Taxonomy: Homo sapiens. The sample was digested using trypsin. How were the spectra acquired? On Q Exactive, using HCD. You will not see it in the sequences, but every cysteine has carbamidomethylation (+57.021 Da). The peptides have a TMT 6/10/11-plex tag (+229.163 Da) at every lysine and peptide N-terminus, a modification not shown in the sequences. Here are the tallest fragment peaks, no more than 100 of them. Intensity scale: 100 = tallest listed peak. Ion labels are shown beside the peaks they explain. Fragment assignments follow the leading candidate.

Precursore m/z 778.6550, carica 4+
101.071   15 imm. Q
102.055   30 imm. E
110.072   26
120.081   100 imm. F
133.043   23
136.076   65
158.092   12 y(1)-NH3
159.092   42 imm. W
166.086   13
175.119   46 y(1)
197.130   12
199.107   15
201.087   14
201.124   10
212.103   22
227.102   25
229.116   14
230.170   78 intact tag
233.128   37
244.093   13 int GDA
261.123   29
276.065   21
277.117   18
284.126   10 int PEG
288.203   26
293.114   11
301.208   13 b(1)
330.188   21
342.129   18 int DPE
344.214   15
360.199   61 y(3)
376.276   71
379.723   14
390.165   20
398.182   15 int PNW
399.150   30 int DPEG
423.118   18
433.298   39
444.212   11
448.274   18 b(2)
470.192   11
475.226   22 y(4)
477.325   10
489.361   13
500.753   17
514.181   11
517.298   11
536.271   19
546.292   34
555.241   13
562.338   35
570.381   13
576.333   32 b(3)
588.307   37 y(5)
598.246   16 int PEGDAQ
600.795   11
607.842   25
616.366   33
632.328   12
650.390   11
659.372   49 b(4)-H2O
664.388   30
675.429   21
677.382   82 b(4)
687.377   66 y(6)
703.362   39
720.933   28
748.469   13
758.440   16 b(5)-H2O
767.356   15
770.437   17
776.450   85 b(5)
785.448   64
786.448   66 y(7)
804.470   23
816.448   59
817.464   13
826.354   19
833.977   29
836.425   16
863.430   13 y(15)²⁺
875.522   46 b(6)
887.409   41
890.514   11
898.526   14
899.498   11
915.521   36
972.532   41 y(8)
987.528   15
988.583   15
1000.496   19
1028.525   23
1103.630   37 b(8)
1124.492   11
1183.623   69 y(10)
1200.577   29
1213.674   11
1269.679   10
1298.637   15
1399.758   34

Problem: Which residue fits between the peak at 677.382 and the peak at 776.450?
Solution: They sit 99.068 apart, and that matches valine (V) (residue mass 99.068).

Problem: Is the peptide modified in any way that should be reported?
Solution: Yes, it carries deamidation on N23.

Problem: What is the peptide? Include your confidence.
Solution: AFQTVVLDPEGDAQIDPNWVVLN(+0.98)QGR, probability 98%

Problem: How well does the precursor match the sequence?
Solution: Calculated m/z: 778.6542; error: +1.1 ppm.

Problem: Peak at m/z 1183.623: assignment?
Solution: Peak m/z 1183.623 -> y(10): the last 10 residues (PNWVVLNQGR), charge 1+.

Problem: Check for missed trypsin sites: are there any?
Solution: None present.

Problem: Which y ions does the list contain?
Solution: y1, y3, y4, y5, y6, y7, y8, y10 and y15.